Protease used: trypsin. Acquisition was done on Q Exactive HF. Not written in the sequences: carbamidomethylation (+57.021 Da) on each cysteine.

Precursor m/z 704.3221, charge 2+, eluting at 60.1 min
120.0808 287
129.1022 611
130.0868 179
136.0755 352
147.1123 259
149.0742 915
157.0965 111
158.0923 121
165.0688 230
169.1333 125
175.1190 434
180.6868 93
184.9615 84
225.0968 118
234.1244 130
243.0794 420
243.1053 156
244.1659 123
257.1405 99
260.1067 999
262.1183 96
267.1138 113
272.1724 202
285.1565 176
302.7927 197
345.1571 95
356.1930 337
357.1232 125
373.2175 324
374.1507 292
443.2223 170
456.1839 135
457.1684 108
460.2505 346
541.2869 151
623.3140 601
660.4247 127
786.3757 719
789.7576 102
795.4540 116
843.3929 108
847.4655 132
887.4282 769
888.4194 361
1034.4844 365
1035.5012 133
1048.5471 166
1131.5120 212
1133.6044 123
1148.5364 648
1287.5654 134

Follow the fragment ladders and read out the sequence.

The neutral mass calculated from the precursor m/z 704.3221 and charge 2+ is 1406.630 Da.

y ladder as read from the C-terminus, with water plus a proton (19.018) as the base:
y1 175.1190: +156.1012 = R
y3 373.2175: +198.0985 = a gap, perhaps P + T
y4 460.2505: +87.0330 = S
y5 623.3140: +163.0635 = Y
y6 786.3757: +163.0617 = Y
y7 887.4282: +101.0525 = T
y8 1034.4844: +147.0562 = F
y9 1148.5364: +114.0520 = N
Intact peptide (MH+) less the final y ion: 259.10 = a gap, perhaps C(+57.02) + V, or M + Q

b series, N-terminal end first, starting from the mass of a proton (1.007):
b2 260.1067: +259.0994 = a gap, perhaps C(+57.02) + V, or M + Q
b3 374.1507: +114.0440 = N

Sequence with mass gaps: [gap 259.0994]NFTYYS[gap 198.0985]R.

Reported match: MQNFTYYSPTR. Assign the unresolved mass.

259.0994 Da is MQ, whose residues add up to 259.099.
198.0985 Da is PT, whose residues add up to 198.100.
Calculated mass 1406.629 Da; observed 1406.630 Da.

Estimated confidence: 99%
Matched peaks: 120.0808 [Imm-F]; 136.0755 [Imm-Y]; 158.0923 [y1-NH3]; 175.1190 [y1]; 234.1244 [internal NF-CO]; 243.0794 [b2-NH3]; 260.1067 [b2]; 262.1183 [internal NF]; 356.1930 [y3-NH3]; 357.1232 [b3-NH3]; 373.2175 [y3]; 374.1507 [b3]; 443.2223 [y4-NH3]; 460.2505 [y4]; 623.3140 [y5]; 786.3757 [y6]; 887.4282 [y7]; 1034.4844 [y8]; 1131.5120 [y9-NH3]; 1148.5364 [y9]